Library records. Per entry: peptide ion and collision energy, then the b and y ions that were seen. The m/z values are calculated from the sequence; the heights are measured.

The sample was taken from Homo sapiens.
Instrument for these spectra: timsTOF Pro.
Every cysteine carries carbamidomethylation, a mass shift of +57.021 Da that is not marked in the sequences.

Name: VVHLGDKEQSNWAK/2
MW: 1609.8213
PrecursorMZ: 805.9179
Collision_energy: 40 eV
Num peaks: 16
218.150 24 y2
336.203 100 b3
404.229 18 y3
449.287 20 b4
506.309 55 b5
518.272 24 y4
605.304 19 y5
621.336 42 b6
733.363 41 y6
749.430 24 b7
990.500 19 y8
1105.527 18 y9
1162.549 65 y10
1207.607 24 b11
1275.633 14 y11
1393.686 14 b12

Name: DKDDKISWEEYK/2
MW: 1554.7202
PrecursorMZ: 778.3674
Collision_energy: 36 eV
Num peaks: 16
310.176 62 y2
359.156 100 b3
439.219 44 y3
474.183 83 b4
568.261 19 y4
602.278 54 b5
715.362 44 b6
754.341 41 y5
802.394 55 b7
841.373 40 y6
954.457 36 y7
988.473 45 b8
1082.552 9 y8
1197.579 10 y9
1246.559 20 b10
1312.606 25 y10

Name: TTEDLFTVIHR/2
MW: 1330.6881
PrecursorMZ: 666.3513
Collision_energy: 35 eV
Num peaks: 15
203.103 24 b2
312.178 98 y2
332.145 44 b3
425.262 86 y3
447.172 93 b4
524.330 23 y4
560.256 55 b5
625.378 100 y5
707.325 7 b6
772.446 86 y6
885.531 41 y7
1000.557 42 y8
1020.525 21 b9
1129.600 22 y9
1157.584 29 b10

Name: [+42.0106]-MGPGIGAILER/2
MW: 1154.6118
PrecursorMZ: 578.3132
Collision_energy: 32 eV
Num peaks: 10
304.162 100 y2
417.246 30 y3
498.238 43 b5
530.330 54 y4
601.367 8 y5
658.388 75 y6
771.472 50 y7
828.494 34 y8
925.547 34 y9
982.568 49 y10

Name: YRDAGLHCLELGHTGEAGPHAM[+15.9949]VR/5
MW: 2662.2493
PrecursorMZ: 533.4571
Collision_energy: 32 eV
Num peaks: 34
274.187 29 y2
320.172 29 b2
363.689 29 y6^2+
392.200 52 y7^2+
407.204 46 b7^2+
421.223 26 y3
427.719 54 y8^2+
435.199 55 b3
487.219 37 b8^2+
492.240 16 y9^2+
492.260 76 y4
506.236 29 b4
520.751 82 y10^2+
543.761 29 b9^2+
563.257 79 b5
571.275 40 y11^2+
608.282 73 b10^2+
629.319 39 y5
639.804 45 y12^2+
668.315 13 y13^2+
676.341 100 b6
693.335 63 b12^2+
726.372 31 y6
761.865 43 b13^2+
783.393 16 y7
789.378 32 y15^2+
813.400 13 b7
854.430 16 y8
905.420 44 b16^2+
969.450 31 b18^2+
973.431 26 b8
983.473 13 y9
1141.542 20 y11
1215.557 19 b10

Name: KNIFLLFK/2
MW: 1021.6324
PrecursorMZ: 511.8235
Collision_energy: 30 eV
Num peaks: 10
294.181 39 y2
407.265 37 y3
503.298 69 b4
520.349 65 y4
616.382 22 b5
667.418 8 y5
729.466 100 b6
780.502 49 y6
876.534 31 b7
894.545 10 y7

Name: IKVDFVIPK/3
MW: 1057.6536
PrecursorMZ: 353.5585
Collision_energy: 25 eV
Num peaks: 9
242.186 69 b2
244.166 100 y2
357.250 81 y3
456.282 69 b4
456.318 68 y4
473.292 95 y8^2+
603.350 36 b5
702.419 49 b6
718.413 11 y6

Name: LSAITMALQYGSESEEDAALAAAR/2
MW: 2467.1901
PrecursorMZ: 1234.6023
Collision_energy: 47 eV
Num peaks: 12
317.193 71 y3
388.230 72 y4
486.292 21 b5
572.352 30 y6
688.370 9 b7
801.454 38 b8
887.458 44 y9
929.512 18 b9
1103.533 20 y11
1149.597 32 b11
1236.629 100 b12
1376.629 30 y14